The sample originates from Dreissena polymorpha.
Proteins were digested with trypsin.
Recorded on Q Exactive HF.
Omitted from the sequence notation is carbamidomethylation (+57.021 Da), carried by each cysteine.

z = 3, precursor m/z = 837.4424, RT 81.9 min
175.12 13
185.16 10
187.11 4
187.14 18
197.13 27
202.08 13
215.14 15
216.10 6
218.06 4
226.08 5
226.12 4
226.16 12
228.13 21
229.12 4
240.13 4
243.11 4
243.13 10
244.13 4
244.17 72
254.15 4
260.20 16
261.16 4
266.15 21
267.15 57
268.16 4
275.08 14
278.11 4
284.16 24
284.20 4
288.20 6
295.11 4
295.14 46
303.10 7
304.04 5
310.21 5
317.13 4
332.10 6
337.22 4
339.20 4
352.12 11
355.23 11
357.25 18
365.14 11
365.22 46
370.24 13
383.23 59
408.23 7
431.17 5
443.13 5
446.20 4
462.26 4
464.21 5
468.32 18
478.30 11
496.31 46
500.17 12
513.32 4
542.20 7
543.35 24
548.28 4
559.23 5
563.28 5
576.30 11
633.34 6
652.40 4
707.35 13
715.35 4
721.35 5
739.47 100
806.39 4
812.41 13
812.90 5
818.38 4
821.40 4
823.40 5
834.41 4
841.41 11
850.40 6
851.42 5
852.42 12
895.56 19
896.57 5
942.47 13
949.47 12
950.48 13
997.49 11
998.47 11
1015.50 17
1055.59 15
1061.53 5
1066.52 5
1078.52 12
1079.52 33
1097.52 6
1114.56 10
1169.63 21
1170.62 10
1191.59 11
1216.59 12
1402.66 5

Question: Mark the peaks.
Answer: 244.17 y2 +PK | 357.25 y3 +I | 543.35 y5 +SV | 739.47 y7 +PV | 370.24 y7(2+) | 895.56 y9 +GV | 1055.59 y10 +C | 1169.63 y11 +N | 295.14 b2 +FF | 408.23 b3 +L | 852.42 b8 | 1015.50 b9 +Y | 1114.56 b10 +V | 226.16 y2-H2O | 633.34 b6-H2O | 834.41 b8-H2O | 997.49 b9-H2O | 998.47 b9-NH3 | 1097.52 b10-NH3 | 267.15 a2 | 254.15 internal GVP | 266.15 internal PVS-H2O | 284.16 internal PVS | 310.21 internal VIP | 317.13 internal CGV | 332.10 internal NCG | 365.14 internal SNY | 383.23 internal VPVS | 464.21 internal VSNY | 496.31 internal PVSVI

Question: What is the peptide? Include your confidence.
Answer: FFLGSVSNYVVQNCGVPVSVIPK, probability 99%

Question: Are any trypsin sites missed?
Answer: The peptide contains none.

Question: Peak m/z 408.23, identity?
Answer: m/z 408.23 is b3: the first 3 residues (FFL), charge 1+.

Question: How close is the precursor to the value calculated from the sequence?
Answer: Calculated m/z 837.4419 implies an error of +0.6 ppm.